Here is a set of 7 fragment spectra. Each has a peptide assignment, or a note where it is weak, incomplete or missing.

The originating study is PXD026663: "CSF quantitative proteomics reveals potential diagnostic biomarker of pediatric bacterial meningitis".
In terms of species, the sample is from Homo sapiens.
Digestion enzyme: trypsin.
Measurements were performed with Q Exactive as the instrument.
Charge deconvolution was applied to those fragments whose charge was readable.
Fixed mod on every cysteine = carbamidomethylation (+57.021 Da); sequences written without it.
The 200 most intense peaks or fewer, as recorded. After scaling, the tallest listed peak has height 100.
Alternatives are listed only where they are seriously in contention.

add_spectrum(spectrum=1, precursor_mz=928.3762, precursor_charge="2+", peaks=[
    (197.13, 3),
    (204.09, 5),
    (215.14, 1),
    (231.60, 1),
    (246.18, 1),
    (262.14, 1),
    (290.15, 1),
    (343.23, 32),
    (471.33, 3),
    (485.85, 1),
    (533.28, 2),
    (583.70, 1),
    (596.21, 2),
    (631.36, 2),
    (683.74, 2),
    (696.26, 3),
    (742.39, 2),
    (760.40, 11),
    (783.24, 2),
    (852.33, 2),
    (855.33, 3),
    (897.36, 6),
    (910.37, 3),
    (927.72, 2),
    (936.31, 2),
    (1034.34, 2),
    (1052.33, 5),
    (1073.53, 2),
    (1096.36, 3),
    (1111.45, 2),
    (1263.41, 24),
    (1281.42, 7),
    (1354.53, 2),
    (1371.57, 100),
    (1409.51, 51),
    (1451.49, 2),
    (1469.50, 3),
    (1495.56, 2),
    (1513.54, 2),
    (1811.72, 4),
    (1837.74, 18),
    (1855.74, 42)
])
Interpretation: EGTCPEAPTDECKPVK + a calcium ion in place of two protons (+37.947 Da) (site open) - 40%
Measured neutral mass: 1854.738 Da
Peak assignments:
m/z 246.18: y2
m/z 343.23: y3
m/z 471.33: y4
m/z 631.36: y5
m/z 742.39: y6-H2O
m/z 760.40: y6
m/z 783.24: b7
m/z 855.33: b15 2+
m/z 1073.53: y9
m/z 1096.36: b10
m/z 1513.54: b13

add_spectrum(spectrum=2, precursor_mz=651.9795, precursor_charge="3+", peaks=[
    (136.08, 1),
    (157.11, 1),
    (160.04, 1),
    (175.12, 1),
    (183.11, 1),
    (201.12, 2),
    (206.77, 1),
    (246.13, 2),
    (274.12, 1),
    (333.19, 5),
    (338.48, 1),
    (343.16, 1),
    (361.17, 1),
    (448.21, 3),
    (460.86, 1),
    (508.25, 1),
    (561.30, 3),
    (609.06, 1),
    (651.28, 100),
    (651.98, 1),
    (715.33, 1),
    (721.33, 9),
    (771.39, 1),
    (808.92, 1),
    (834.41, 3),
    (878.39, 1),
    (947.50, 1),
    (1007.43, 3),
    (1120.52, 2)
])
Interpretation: N[+0.9840]LNEKDYELLCLDGTR - 75%; alternatively NLN[+0.9840]EKDYELLCLDGTR - 20%
The site of the modification is ambiguous.
Taxon: Homo sapiens
Measured neutral mass: 1952.917 Da
Peak assignments (best match):
m/z 136.08: immonium Y
m/z 157.11: y1-H2O
m/z 175.12: y1
m/z 201.12: a2
m/z 333.19: y3
m/z 343.16: b3
m/z 361.17: y6 2+
m/z 448.21: y4
m/z 561.30: y5
m/z 715.33: b6
m/z 721.33: y6
m/z 834.41: y7
m/z 878.39: b7
m/z 947.50: y8
m/z 1007.43: b8
m/z 1120.52: b9

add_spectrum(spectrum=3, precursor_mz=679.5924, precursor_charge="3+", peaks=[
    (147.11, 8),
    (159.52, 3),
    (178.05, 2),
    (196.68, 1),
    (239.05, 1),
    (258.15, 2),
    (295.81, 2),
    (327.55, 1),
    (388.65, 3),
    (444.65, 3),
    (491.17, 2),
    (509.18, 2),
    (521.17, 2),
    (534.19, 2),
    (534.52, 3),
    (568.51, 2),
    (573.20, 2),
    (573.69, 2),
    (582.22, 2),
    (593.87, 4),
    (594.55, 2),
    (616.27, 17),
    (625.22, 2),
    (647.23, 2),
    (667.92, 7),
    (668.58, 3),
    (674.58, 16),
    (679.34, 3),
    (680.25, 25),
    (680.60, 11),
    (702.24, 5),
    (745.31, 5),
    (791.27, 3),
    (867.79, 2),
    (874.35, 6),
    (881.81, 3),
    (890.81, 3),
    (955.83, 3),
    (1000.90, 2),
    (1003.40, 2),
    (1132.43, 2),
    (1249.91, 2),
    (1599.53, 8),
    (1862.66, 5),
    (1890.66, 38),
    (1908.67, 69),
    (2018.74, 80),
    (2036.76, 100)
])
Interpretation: SQREDEEEEEGENYQK + a calcium ion in place of two protons (+37.947 Da) (site open) - 90%
Taxon: Homo sapiens
Measured neutral mass: 2035.755 Da
Peak assignments:
m/z 147.11: y1
m/z 258.15: y2-NH3
m/z 388.65: y6 2+
m/z 444.65: y7-NH3 2+
m/z 509.18: y8-NH3 2+
m/z 573.20: y9-H2O 2+
m/z 573.69: y9-NH3 2+
m/z 582.22: y9 2+
m/z 616.27: b5
m/z 702.24: y5-NH3
m/z 745.31: b6
m/z 791.27: b13-H2O 2+
m/z 874.35: b7
m/z 881.81: b14 2+
m/z 1003.40: b8
m/z 1132.43: b9
m/z 1599.53: b13
m/z 1862.66: a15
m/z 1890.66: b15
m/z 2036.76: parent

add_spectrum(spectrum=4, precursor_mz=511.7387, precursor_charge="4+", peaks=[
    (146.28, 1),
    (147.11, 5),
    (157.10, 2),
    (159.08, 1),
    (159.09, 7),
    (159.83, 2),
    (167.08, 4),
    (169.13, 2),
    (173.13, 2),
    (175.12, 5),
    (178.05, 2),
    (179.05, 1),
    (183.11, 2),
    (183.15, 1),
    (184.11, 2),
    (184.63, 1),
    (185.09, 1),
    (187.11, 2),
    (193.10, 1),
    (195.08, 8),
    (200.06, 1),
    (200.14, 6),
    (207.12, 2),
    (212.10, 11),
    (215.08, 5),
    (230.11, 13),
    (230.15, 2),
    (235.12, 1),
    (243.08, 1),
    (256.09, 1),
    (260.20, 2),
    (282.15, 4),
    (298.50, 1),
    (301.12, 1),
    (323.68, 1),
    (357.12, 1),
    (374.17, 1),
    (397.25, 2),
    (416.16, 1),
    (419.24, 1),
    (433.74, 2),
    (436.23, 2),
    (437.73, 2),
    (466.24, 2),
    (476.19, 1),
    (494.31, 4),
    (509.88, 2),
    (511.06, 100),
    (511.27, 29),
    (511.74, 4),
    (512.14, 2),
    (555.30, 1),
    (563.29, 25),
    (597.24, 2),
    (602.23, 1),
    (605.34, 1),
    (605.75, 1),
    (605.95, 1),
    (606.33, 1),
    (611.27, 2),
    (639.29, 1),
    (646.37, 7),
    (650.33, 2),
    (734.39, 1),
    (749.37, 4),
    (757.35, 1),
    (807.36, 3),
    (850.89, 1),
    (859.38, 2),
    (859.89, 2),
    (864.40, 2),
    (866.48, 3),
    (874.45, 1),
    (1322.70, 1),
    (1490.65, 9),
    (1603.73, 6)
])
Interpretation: TQPNLDN[-17.0265]CPFHDQPHLK - 35%; alternatively TQPN[-17.0265]LDNCPFHDQPHLK - 35%
The site of the modification is ambiguous.
Measured neutral mass: 2042.926 Da
Peak assignments (best match):
m/z 147.11: y1
m/z 212.10: b2-H2O
m/z 230.11: b2
m/z 260.20: y2
m/z 397.25: y3
m/z 437.73: y7 2+
m/z 494.31: y4
m/z 511.74: parent 4+
m/z 605.34: y5-NH3
m/z 850.89: y14-NH3 2+
m/z 859.38: y14 2+
m/z 874.45: y7
m/z 1490.65: y12
m/z 1603.73: y13

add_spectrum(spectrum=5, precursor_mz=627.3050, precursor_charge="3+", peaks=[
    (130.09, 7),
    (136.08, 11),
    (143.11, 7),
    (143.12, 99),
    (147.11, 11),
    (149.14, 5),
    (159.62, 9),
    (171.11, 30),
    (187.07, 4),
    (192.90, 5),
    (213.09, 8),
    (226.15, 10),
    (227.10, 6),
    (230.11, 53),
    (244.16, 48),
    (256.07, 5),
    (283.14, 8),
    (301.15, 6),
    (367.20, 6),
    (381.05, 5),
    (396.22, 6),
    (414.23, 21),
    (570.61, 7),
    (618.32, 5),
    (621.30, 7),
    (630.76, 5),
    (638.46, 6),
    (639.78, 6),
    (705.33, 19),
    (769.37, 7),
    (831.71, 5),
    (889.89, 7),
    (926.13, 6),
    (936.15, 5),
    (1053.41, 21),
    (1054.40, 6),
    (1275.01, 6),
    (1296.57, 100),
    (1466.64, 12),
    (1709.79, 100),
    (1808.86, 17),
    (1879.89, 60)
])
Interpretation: AVGDKLPECEAVCGKPK with a sodium ion in place of a proton (+21.982 Da); the site is not settled - 40%
Measured neutral mass: 1878.893 Da
Peak assignments:
m/z 130.09: y1-NH3
m/z 143.12: a2
m/z 147.11: y1
m/z 171.11: b2
m/z 226.15: y2-H2O
m/z 244.16: y2
m/z 301.15: internal GDK
m/z 414.23: internal GDKL
m/z 621.30: parent-H2O 3+
m/z 639.78: y11-H2O 2+
m/z 705.33: y12 2+
m/z 769.37: y13 2+
m/z 1296.57: y11
m/z 1709.79: y15
m/z 1808.86: y16
m/z 1879.89: parent

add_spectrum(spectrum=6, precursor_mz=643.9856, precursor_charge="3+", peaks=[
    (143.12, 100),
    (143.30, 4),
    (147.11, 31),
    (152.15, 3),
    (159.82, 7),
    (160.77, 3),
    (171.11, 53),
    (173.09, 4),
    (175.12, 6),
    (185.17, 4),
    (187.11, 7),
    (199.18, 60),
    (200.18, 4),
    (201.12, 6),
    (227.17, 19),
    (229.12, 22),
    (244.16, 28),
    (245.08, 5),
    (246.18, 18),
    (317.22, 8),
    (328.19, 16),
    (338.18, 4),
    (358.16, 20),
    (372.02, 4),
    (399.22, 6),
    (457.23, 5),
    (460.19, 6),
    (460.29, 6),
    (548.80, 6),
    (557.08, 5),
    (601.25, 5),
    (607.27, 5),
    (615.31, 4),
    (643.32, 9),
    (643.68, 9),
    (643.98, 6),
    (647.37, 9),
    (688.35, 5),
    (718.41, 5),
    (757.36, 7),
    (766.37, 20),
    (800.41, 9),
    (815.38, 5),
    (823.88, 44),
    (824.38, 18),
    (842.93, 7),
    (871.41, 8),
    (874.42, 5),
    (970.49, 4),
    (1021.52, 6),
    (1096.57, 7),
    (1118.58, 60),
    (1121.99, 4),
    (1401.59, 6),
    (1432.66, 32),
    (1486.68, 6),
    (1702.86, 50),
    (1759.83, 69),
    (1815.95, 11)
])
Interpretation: AVLDVFEEGTEASAATAVK and a sodium ion in place of a proton (+21.982 Da), position not fixed by the fragments - 90%
Taxon: Homo sapiens
Measured neutral mass: 1928.935 Da
Peak assignments:
m/z 143.12: a2
m/z 147.11: y1
m/z 171.11: b2
m/z 173.09: internal AT
m/z 201.12: y4-NH3 2+
m/z 229.12: internal LD
m/z 246.18: y2
m/z 317.22: y3
m/z 328.19: internal VLD
m/z 399.22: b4
m/z 647.37: y7
m/z 718.41: y8
m/z 757.36: y15-H2O 2+
m/z 766.37: y15 2+
m/z 823.88: y16 2+
m/z 824.38: y16 2+ isotope
m/z 970.49: y10
m/z 1432.66: y14
m/z 1759.83: y17

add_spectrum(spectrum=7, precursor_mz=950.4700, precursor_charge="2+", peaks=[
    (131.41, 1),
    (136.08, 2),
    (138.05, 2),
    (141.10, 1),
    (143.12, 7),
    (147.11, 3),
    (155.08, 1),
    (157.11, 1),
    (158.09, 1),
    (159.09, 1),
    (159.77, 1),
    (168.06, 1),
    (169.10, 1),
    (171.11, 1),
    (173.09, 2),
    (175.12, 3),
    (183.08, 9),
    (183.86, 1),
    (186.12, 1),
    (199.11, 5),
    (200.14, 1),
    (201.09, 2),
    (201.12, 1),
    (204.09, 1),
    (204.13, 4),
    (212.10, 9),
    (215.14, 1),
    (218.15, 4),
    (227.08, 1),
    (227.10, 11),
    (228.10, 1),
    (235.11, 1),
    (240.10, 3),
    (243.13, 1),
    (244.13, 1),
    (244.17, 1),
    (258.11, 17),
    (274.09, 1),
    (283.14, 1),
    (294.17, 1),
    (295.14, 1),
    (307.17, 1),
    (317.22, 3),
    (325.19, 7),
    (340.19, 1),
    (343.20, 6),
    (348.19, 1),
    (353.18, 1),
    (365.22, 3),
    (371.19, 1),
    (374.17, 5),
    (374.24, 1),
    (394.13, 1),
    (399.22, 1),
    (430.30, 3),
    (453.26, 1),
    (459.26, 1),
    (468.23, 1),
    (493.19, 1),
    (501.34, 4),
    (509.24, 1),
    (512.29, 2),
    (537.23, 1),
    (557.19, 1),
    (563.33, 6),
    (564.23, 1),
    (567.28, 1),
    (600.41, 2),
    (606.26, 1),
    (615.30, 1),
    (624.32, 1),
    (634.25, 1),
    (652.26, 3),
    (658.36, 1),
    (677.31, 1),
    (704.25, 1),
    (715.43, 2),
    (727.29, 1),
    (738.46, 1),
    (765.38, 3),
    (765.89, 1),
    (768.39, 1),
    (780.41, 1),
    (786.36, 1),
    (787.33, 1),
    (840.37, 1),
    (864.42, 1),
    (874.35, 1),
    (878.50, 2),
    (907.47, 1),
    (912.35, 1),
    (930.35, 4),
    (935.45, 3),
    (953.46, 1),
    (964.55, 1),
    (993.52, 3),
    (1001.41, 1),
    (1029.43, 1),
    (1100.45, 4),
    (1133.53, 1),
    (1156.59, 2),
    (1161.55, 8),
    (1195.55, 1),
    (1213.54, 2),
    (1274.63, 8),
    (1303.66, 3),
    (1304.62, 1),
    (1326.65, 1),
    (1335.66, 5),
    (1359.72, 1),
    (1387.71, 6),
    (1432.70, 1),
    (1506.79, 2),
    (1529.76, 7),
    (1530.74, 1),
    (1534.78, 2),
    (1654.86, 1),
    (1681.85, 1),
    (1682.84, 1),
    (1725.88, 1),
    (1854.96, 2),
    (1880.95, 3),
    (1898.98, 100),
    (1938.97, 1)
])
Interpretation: none found
Measured neutral mass: 1898.925 Da